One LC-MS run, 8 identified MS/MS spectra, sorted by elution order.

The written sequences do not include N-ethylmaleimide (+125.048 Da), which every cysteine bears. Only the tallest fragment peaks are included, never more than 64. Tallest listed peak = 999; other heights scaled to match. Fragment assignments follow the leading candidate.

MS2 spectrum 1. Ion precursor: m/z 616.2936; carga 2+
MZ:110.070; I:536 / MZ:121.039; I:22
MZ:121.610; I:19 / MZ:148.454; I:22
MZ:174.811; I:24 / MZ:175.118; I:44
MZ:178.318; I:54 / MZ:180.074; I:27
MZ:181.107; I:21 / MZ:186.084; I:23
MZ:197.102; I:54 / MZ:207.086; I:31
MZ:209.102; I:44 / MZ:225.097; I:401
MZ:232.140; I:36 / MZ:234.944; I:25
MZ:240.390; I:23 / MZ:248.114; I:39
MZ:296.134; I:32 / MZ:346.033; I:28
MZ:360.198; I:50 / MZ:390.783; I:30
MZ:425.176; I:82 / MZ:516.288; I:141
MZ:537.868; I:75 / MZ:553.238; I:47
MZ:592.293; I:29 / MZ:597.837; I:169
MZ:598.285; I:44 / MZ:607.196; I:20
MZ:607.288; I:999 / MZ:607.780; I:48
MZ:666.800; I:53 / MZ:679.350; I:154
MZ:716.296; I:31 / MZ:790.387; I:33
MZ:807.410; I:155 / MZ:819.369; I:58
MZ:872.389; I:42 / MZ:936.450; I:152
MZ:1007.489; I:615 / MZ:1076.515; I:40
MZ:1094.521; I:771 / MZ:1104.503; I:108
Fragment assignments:
  175.12 y1 +R
  232.14 y2 +G
  360.20 y3 +Q
  516.29 y5 +GV
  679.35 y6 +Y
  807.41 y7 +Q
  936.45 y8 +E
  1007.49 y9 +A
  1094.52 y10 +S
  225.10 b2 +HS
  296.13 b3 +A
  425.18 b4 +E
  553.24 b5 +Q
  716.30 b6 +Y
  872.39 b8 +GV
  790.39 y7-NH3
  1076.52 y10-H2O
  207.09 b2-H2O
  197.10 a2
  607.29 precursor-H2O 2+
  607.78 precursor-NH3 2+
  110.07 imm(H)
Peptide call: HSAEQYGVQGR [confident]
Observed mass: 1230.573 Da

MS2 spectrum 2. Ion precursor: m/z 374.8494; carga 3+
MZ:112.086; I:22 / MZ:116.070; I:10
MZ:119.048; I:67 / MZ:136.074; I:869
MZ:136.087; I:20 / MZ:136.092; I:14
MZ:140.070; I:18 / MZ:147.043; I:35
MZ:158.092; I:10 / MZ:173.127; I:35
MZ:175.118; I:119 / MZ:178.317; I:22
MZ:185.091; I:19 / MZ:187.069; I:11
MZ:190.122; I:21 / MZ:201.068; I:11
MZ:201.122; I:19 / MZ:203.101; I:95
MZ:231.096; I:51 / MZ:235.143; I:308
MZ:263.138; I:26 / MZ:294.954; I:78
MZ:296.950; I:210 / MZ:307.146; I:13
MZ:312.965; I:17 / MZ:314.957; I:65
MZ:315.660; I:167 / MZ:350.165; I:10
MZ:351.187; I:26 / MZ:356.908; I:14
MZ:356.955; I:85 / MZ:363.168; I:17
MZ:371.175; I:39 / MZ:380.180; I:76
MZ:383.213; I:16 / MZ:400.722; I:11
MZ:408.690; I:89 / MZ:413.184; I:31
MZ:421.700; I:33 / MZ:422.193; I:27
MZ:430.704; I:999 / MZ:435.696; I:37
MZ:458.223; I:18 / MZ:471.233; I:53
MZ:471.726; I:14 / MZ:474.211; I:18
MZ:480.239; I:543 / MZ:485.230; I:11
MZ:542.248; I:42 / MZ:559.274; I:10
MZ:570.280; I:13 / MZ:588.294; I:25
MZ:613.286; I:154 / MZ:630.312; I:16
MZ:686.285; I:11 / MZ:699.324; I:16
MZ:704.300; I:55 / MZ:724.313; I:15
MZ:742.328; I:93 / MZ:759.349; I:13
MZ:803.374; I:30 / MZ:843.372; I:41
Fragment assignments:
  175.12 y1 +R
  559.27 y3 +CR
  630.31 y4 +A
  315.66 y4 2+
  759.35 y5 +E
  380.18 y5 2+
  430.70 y6 2+ +T
  480.24 y7 2+ +V
  263.14 b2 +YV
  158.09 y1-NH3
  542.25 y3-NH3
  613.29 y4-NH3
  307.15 y4-NH3 2+
  742.33 y5-NH3
  371.18 y5-H2O 2+
  843.37 y6-NH3
  421.70 y6-H2O 2+
  422.19 y6-NH3 2+
  471.23 y7-H2O 2+
  471.73 y7-NH3 2+
  235.14 a2
  173.13 int. VT-CO
  201.12 int. VT
  203.10 int. TE-CO
  231.10 int. TE
  112.09 imm(R-NH3)
  136.07 imm(Y)
Peptide call: YVTEACRR [confident]
Observed mass: 1121.526 Da

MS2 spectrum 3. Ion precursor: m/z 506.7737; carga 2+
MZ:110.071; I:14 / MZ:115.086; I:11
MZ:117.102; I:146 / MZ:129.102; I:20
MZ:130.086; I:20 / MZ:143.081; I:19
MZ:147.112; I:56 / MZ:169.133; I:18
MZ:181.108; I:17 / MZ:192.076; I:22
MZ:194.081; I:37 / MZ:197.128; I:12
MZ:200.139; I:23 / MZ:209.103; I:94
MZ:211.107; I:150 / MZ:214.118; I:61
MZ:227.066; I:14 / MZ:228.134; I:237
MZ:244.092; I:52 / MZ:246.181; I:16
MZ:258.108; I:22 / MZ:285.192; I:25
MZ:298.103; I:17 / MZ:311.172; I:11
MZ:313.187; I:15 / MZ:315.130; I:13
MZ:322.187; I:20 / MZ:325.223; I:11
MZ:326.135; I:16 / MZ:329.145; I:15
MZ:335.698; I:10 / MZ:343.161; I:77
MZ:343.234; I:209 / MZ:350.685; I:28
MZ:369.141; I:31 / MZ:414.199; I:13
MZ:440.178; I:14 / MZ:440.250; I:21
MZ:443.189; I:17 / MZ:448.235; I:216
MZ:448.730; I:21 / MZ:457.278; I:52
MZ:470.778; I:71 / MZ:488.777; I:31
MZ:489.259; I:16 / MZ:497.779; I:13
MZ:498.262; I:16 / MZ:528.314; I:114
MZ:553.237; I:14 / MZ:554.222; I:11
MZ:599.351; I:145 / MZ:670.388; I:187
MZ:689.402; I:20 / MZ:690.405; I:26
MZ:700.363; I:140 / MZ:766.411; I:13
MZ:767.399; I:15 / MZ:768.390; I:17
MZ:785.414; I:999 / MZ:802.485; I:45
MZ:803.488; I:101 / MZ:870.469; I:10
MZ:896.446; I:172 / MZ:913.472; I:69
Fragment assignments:
  147.11 y1 +K
  700.36 y7
  350.69 y7 2+
  870.47 y9 +AV
  143.08 b2 +AA
  214.12 b3 +A
  313.19 b4 +V
  129.10 y1-H2O
  130.09 y1-NH3
  115.09 a2
  285.19 a4
  498.26 precursor-NH3 2+
Peptide call: AAAVPEVNGGK [probable]
Observed mass: 1011.533 Da

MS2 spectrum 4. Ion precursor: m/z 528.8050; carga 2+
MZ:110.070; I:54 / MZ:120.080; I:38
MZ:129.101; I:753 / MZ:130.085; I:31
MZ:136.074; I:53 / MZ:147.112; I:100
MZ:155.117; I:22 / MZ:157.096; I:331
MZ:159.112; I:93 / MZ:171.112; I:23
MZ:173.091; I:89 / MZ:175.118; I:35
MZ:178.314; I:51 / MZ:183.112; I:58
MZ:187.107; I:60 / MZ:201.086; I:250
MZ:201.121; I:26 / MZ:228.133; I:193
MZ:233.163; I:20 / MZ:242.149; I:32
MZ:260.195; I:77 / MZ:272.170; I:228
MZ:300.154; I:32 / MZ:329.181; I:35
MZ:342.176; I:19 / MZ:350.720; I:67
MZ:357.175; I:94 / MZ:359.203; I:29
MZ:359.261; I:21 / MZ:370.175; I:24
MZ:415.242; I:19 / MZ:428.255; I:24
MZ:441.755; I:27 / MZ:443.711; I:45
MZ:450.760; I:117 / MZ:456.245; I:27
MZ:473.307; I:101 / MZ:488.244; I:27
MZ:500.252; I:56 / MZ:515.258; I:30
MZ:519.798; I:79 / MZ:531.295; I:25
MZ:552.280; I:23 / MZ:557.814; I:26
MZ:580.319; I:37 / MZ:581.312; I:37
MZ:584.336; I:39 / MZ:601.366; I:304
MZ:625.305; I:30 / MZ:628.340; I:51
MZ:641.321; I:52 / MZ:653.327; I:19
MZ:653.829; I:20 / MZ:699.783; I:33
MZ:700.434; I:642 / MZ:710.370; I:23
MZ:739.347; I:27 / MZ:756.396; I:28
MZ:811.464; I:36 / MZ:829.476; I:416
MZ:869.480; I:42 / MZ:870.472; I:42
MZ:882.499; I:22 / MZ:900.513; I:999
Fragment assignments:
  147.11 y1 +K
  260.20 y2 +L
  359.26 y3 +V
  473.31 y4 +N
  601.37 y5 +Q
  700.43 y6 +V
  350.72 y6 2+
  829.48 y7 +E
  415.24 y7 2+
  900.51 y8 +A
  450.76 y8 2+
  157.10 b2 +GV
  228.13 b3 +A
  357.18 b4 +E
  456.25 b5 +V
  130.09 y1-NH3
  584.34 y5-NH3
  811.46 y7-H2O
  882.50 y8-H2O
  441.76 y8-H2O 2+
  129.10 a2
  329.18 a4
  519.80 precursor-H2O 2+
  171.11 int. VA
  173.09 int. AE-CO
  201.09 int. AE
  300.15 int. VAE
  342.18 int. VQN
Peptide call: GVAEVQNVLK [confident]
Observed mass: 1055.595 Da

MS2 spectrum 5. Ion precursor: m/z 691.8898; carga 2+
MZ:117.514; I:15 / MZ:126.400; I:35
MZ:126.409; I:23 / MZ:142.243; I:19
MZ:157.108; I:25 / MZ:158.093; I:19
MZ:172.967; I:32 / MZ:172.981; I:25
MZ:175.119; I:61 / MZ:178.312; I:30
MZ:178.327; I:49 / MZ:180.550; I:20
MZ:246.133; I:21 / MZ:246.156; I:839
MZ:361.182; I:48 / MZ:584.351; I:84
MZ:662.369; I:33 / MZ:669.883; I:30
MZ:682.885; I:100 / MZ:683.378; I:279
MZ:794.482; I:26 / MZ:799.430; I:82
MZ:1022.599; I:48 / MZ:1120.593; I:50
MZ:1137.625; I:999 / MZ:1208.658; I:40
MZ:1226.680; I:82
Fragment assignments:
  175.12 y1 +R
  246.16 y2 +A
  361.18 y3 +D
  799.43 y7
  1226.68 y11
  584.35 b5
  794.48 b7 +PI
  1022.60 b9 +VE
  1137.63 b10 +D
  1208.66 b11 +A
  157.11 y1-H2O
  158.09 y1-NH3
  1120.59 b10-NH3
  682.89 precursor-H2O 2+
  683.38 precursor-NH3 2+
Peptide call: RTNVIPIVEDAR [confident]
Observed mass: 1381.765 Da

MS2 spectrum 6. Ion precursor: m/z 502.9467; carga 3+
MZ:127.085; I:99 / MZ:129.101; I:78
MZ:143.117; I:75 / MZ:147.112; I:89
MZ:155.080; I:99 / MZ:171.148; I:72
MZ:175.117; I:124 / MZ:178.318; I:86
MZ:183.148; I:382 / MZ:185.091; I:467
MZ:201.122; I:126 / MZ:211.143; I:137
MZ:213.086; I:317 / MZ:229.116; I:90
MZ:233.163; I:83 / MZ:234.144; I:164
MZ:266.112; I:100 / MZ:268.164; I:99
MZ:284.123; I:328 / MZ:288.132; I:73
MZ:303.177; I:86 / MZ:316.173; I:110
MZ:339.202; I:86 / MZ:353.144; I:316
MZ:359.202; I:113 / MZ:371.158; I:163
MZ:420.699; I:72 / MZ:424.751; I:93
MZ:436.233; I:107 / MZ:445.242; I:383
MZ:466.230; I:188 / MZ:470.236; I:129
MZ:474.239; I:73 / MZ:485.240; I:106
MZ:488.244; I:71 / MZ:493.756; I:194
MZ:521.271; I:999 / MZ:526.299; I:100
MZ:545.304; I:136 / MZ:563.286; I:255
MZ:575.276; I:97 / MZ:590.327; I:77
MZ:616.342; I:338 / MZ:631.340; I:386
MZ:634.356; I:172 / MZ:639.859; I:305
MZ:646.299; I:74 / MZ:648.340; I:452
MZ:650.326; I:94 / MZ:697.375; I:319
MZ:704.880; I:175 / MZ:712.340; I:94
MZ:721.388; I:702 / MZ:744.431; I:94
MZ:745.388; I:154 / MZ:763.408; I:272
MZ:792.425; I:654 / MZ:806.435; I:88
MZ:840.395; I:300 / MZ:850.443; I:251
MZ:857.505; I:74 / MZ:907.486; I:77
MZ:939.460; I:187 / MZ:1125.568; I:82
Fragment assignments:
  147.11 y1 +K
  234.14 y2 +S
  631.34 y6
  316.17 y6 2+
  744.43 y7 +L
  857.51 y8 +L
  526.30 y10 2+ +GH
  590.33 y11 2+ +Q
  639.86 y12 2+ +V
  697.38 y13 2+ +D
  229.12 b2 +LD
  650.33 b6
  763.41 b7 +L
  129.10 y1-H2O
  445.24 y4-H2O
  745.39 b7-H2O
  201.12 a2
  436.23 int. QGHL
Peptide call: LDVQGHLLPATQSK [confident]
Observed mass: 1505.818 Da

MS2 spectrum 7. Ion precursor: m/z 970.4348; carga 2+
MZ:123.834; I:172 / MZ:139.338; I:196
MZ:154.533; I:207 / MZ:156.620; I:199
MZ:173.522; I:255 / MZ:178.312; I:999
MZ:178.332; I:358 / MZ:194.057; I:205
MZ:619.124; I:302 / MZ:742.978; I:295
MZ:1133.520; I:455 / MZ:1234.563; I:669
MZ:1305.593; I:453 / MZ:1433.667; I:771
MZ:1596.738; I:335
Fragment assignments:
  1133.52 y11
  1234.56 y12 +T
  1305.59 y13 +A
  1433.67 y15 +GA
  1596.74 y16 +Y
Peptide call: GGASAYGAATSTFDSSAYGAK [probable]
Observed mass: 1938.855 Da

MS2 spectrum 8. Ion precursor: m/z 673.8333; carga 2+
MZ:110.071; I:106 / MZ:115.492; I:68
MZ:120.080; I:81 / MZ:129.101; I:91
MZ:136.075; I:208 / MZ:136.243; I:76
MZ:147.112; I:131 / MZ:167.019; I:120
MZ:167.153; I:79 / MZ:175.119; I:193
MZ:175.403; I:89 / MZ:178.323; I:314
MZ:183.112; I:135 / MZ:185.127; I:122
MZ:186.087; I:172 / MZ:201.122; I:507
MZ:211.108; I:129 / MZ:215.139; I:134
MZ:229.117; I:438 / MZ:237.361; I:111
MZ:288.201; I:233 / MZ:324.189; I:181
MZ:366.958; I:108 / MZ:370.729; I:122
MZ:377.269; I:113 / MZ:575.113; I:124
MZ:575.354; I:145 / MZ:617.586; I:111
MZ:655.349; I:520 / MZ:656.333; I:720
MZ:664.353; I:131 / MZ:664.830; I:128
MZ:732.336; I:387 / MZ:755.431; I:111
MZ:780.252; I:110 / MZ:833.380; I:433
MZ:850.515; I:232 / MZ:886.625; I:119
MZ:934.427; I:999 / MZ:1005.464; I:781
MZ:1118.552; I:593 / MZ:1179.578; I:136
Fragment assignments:
  175.12 y1 +R
  288.20 y2 +L
  732.34 y5 +SEC
  833.38 y6 +T
  934.43 y7 +T
  1005.46 y8 +A
  1118.55 y9 +L
  229.12 b2 +EV
  211.11 b2-H2O
  324.19 b3-H2O
  201.12 a2
  664.83 precursor-H2O 2+
  185.13 int. LA
Peptide call: EVLATTSECLR [confident]
Observed mass: 1345.652 Da

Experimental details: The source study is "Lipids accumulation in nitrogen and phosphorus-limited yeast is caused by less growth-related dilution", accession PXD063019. Species in the dataset: Yarrowia lipolytica and Rhodotorula toruloides. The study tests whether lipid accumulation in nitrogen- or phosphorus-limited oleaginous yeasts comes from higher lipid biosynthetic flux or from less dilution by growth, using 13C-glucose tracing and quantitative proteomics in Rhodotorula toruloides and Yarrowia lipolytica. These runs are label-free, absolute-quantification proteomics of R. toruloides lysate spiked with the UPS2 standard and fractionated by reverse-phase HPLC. Sample conditions: strain: IFO0880; material: cells; method: label-free data-dependent acquisition, Orbitrap Fusion Lumos. Proteolytic enzyme: trypsin. The technique used to fragment the peptides was HCD.